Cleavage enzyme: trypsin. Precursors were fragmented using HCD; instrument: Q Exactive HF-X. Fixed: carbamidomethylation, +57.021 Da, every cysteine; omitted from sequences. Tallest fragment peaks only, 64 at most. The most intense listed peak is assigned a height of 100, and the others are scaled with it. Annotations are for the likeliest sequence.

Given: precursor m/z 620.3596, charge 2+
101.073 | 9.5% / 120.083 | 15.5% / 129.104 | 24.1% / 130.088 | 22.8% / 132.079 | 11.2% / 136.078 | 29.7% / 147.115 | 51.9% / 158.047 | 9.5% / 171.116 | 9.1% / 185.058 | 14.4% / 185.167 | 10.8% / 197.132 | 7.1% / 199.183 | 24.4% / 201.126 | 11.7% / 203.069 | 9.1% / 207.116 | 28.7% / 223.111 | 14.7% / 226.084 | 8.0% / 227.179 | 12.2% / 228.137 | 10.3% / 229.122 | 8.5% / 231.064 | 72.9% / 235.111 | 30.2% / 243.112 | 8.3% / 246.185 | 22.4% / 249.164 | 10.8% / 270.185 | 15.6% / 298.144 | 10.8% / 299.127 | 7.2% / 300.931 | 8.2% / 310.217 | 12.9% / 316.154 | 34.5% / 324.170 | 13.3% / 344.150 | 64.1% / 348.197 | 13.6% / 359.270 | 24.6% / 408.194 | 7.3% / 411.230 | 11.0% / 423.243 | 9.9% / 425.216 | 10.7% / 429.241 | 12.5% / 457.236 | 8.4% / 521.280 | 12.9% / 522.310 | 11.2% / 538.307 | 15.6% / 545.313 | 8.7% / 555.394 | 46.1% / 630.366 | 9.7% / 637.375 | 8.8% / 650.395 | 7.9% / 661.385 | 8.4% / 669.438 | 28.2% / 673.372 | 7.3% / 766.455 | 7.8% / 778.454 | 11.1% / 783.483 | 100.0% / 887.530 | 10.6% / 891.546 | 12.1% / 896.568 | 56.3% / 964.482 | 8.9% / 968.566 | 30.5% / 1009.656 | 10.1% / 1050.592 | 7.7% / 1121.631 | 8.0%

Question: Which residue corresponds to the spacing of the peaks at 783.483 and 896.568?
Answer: The distance between the peaks is 113.085, which fits the residue mass of leucine or isoleucine (L/I), 113.084.

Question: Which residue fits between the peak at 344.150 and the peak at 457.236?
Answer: A gap of 113.086 fits leucine or isoleucine (L/I), residue mass 113.084.

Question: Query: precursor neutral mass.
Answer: Computed: 1238.705 Da. Method: (m/z − 1.00728) × 2.

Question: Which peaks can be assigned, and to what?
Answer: 783.483 y7, 231.064 b2, 344.150 b3, 896.568 y8, 147.115 y1, 555.394 y5, 316.154 a3, 669.438 y6, 359.270 y3, 199.183 internal-LL-28, 129.104 y1-18, 130.088 y1-17, 246.185 y2, 310.217 internal-PVL, 429.241 a4, 227.179 internal-LL, 201.126 internal-DL-28, 228.137 internal-LN, 1009.656 y9, 203.069 a2, 229.122 internal-DL, 457.236 b4, 766.455 y7-17, 197.132 internal-PV

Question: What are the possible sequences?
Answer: N(+0.98)DLLNNPVLVK
Certainty: confident, 98%

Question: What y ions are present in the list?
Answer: y1, y2, y3, y5, y6, y7, y8 and y9.

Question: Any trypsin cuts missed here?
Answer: It has none.

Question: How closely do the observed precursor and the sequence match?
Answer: Theoretical m/z = 620.3508, thus error = +14.2 ppm.

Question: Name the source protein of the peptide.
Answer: Aldo/keto reductase (CKN69_08495, A0A7Z8CY08, Carnobacterium divergens), residues 196 to 206 (shared; other genes: 1).